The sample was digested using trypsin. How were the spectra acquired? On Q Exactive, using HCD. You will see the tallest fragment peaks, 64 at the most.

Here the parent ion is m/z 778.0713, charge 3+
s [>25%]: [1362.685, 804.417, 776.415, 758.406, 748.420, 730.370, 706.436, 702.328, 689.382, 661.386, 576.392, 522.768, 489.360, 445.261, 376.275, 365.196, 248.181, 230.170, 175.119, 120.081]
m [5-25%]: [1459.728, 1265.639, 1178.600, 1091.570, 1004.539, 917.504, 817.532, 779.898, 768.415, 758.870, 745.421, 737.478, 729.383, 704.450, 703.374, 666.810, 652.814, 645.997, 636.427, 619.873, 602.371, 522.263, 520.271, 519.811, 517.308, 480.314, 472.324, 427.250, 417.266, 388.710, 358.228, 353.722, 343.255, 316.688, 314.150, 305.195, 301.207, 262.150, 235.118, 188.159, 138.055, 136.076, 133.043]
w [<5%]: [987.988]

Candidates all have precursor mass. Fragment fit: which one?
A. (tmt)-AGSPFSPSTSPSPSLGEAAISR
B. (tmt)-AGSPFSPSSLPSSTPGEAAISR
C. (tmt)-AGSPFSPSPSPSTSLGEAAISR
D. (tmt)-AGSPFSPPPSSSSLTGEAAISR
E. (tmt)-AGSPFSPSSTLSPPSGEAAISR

Chosen: D ((tmt)-AGSPFSPPPSSSSLTGEAAISR).

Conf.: high
Peak assignments: immonium F (120.081), y1+ (175.119), cleaved tag (230.170), y2+ (262.150), b1+ (301.207), b2+ (358.228), a3+ (417.266), b3-H2O+ (427.250), b3+ (445.261), y5+ (517.308), a5+ (661.386), b5+ (689.382), y7+ (703.374), y15++ (730.370), a6+ (748.420), b6-H2O+ (758.406), b6+ (776.415), y8+ (804.417), y9+ (917.504), y20++ (987.988), y10+ (1004.539), y11+ (1091.570), y12+ (1178.600), y13+ (1265.639), y14+ (1362.685), y15+ (1459.728)